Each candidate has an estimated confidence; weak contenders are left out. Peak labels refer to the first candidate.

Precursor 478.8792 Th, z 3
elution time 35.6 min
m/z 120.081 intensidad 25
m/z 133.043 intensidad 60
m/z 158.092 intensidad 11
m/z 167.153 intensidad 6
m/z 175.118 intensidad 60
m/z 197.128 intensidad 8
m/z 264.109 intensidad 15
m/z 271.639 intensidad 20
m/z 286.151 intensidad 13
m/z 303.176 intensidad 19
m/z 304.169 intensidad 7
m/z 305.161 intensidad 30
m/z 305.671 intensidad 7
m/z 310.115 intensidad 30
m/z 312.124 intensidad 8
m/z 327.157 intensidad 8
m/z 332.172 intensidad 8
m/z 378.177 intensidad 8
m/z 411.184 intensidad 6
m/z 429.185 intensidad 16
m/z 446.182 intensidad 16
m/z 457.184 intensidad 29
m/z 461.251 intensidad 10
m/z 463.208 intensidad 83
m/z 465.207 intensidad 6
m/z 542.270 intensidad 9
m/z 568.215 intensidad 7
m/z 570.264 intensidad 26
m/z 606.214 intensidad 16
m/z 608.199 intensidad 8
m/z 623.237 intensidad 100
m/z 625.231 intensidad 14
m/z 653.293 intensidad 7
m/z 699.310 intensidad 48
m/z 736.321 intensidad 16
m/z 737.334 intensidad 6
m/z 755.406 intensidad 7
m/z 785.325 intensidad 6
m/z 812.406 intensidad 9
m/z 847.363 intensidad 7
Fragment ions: 175.118: y1; 303.176: y2; 463.208: y3; 623.237: y4; 312.124: y4++; 736.321: y5; 310.115: b3; 457.184: b4; 570.264: b5; 699.310: b6; 812.406: b7; 158.092: y1-NH3; 286.151: y2-NH3; 446.182: y3-NH3; 606.214: y4-NH3; 847.363: y6-H2O; 429.185: a4; 542.270: a5; 120.081: immonium F; 133.043: immonium C(cam)
Peptide: [Formyl]-GSHFIELC[Carbamidomethyl]C[Carbamidomethyl]QR
How sure: medium, 65%
Alternatives: GS[Formyl]HFIELC[Carbamidomethyl]C[Carbamidomethyl]QR [very low, 20%]

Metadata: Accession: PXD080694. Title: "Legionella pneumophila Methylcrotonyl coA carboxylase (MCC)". Organisms in this study: Legionella pneumophila subsp. pneumophila and Legionella pneumophila subsp. pneumophila str. Philadelphia 1. Experimental condition: strain: Philadelphia 1 (ATCC 33152); extract: StrepXT affinity purification, SDS-PAGE gel band. Proteolytic enzyme: trypsin. The instrument was Orbitrap Exploris 240.